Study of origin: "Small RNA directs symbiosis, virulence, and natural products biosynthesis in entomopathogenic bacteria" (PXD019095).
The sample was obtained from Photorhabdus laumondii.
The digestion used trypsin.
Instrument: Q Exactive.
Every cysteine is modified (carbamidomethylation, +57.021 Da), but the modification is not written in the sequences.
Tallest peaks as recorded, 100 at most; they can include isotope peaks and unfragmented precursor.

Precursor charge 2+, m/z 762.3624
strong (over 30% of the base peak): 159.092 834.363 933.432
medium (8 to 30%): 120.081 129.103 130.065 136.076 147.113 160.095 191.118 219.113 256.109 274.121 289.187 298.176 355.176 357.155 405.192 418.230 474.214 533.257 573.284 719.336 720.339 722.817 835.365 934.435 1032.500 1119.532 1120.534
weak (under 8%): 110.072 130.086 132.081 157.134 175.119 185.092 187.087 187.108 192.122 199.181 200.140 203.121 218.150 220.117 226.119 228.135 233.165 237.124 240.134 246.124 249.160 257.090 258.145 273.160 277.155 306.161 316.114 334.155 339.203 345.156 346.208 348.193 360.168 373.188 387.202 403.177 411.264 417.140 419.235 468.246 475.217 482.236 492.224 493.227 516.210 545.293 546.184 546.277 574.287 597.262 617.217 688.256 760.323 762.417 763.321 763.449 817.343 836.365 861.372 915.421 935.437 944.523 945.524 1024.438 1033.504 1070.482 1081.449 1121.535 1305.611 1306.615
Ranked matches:
  AFWSVVN[Deamidated]WDEAAK	99%
PTMs: deamidation on N7 | Calculated mass: 1522.7092 Da | Precursor error: +0.7 ppm | Share of listed intensity explained: 74% | Cleavages seen: 11 of 12 | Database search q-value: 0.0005 | Organism: Photorhabdus laumondii | Residues the ladder does not order: A1-F2
Peak labels: imm. F (120.081); y_1-H2O (129.103); y_1-NH3 (130.086); y_1 (147.113); imm. W (159.092); imm. W isotope (160.095); int. SV (187.108); a_2 (191.118); a_2 isotope (192.122); y_2-H2O (200.140); y_2 (218.150); b_2 (219.113); b_2 isotope (220.117); int. WS-CO (246.124); int. WS-H2O (256.109); int. WS (274.121); y_3 (289.187); int. FW-CO (306.161); int. DEA (316.114); int. FW (334.155); int. WSV-H2O (355.176); y_6²⁺ (360.168); int. WSV (373.188); b_3 (405.192); int. N[Deamidated]WD (417.140); y_4 (418.230); y_4 isotope (419.235); b_4-H2O (474.214); b_4-H2O isotope (475.217); b_4 (492.224); b_4 isotope (493.227); int. VN[Deamidated]WD (516.210); y_5 (533.257); int. N[Deamidated]WDE (546.184); b_5-H2O (573.284); b_5-H2O isotope (574.287); y_6 (719.336); y_6 isotope (720.339); y_7-NH3 (817.343); y_7 (834.363); y_7 isotope (835.365); y_7 2nd isotope (836.365); y_8-H2O (915.421); y_8 (933.432); y_8 isotope (934.435); y_8 2nd isotope (935.437); y_9 (1032.500); y_9 isotope (1033.504); y_10 (1119.532); y_10 isotope (1120.534); y_10 2nd isotope (1121.535); y_11 (1305.611); y_11 isotope (1306.615)